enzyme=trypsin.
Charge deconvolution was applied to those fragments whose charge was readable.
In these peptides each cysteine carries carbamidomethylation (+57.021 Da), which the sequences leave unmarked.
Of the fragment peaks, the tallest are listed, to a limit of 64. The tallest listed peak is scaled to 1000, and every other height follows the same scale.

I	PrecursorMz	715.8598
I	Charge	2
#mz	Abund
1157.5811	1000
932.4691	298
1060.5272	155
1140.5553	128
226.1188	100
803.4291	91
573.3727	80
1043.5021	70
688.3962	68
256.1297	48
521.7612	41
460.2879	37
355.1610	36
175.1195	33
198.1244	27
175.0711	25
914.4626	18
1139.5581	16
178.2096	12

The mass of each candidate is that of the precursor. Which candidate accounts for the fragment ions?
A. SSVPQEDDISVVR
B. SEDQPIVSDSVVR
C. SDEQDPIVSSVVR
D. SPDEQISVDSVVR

SSVPQEDDISVVR (A). Count the b and y ions that match: 9 for A, 2 for B, 2 for C and 2 for D.

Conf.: 0.99
Peaks accounted for:
* 175.1195 = y1
* 460.2879 = y4
* 573.3727 = y5
* 688.3962 = y6
* 803.4291 = y7
* 932.4691 = y8
* 1060.5272 = y9
* 1157.5811 = y10
* 175.0711 = b2
* 914.4626 = y8-18
* 1043.5021 = y9-17
* 521.7612 = y9-18^2+
* 1140.5553 = y10-17
* 256.1297 = b3-18
* 198.1244 = internal-PQ-28
* 226.1188 = internal-PQ
* 355.1610 = internal-PQE